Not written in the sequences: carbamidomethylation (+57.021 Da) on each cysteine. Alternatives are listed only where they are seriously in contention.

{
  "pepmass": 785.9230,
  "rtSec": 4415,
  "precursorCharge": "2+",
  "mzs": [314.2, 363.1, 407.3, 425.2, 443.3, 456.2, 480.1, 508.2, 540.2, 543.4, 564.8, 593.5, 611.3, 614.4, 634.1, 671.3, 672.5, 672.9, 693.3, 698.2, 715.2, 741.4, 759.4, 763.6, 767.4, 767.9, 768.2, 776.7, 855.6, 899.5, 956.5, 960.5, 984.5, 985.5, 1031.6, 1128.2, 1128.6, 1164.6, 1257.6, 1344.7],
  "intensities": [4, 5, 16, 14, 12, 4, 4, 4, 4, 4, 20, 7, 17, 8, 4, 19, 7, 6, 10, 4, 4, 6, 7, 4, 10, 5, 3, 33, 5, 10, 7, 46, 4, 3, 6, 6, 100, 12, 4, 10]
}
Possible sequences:
* LLSEPAPGINATPYK [secure]
Molecular formula: C72H115N17O22
Precursor error: -5.6 ppm
Explained intensity: 71%
Source protein: E2 ubiquitin-conjugating enzyme (AB1Y20_016689, A0AB34IE44)
Protein positions: 20-34
Organism: Prymnesium parvum
Fragment ions:
mz,ion
314.2,b(3)
407.3,y(3)
425.2,b(4)-H2O
443.3,b(4)
508.2,y(4)
540.2,b(5)
564.8,y(11)++
593.5,b(6)-H2O
611.3,b(6)
672.9,y(13)++
693.3,y(6)
776.7,parent-H2O++
960.5,y(9)
1031.6,y(10)
1128.6,y(11)
1164.6,b(12)
1257.6,y(12)
1344.7,y(13)

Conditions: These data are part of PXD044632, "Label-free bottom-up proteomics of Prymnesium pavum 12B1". organism=Prymnesium parvum. Sample details: strain: 12B1; material: lyophilized cell pellet; extract: tryptic peptides (urea/SDS lysate). Protease used: trypsin. Instrument: Orbitrap Fusion, CID. Fragment masses are of low resolution, good to about 0.5 m/z.